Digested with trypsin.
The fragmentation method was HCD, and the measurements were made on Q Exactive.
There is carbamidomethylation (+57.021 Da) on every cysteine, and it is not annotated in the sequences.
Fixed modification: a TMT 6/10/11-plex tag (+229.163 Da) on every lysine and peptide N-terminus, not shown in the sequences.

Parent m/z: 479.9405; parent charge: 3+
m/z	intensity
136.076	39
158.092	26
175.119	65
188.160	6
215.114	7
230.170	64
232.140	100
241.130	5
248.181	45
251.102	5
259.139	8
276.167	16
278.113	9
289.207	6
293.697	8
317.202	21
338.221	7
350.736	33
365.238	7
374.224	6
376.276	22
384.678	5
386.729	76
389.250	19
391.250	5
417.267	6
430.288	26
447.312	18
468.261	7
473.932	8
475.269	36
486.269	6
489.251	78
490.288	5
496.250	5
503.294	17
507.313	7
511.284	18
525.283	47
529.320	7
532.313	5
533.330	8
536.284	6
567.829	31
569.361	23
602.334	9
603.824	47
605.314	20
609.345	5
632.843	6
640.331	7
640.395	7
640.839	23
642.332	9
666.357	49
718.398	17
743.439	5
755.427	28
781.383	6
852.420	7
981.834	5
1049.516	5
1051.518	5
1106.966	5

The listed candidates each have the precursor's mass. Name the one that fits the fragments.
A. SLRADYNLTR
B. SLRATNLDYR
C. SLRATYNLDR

Select A (SLRADYNLTR). Matched ions (b and y): 13 for A, 6 for B and 7 for C.

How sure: confident, 99%
Identified fragments: [(136.076, "immonium Y"), (158.092, "y1-NH3"), (175.119, "y1"), (230.170, "whole tag"), (259.139, "y2-NH3"), (276.167, "y2"), (278.113, "int(YN)"), (289.207, "a1"), (293.697, "b3 2+"), (317.202, "b1"), (386.729, "b5 2+"), (389.250, "y3"), (430.288, "b2"), (468.261, "b6 2+"), (473.932, "p-H2O 3+"), (486.269, "y4-NH3"), (496.250, "y8-NH3 2+"), (503.294, "y4"), (525.283, "b7 2+"), (569.361, "b3-NH3"), (640.395, "b4-NH3"), (666.357, "y5"), (755.427, "b5-NH3"), (781.383, "y6"), (852.420, "y7")]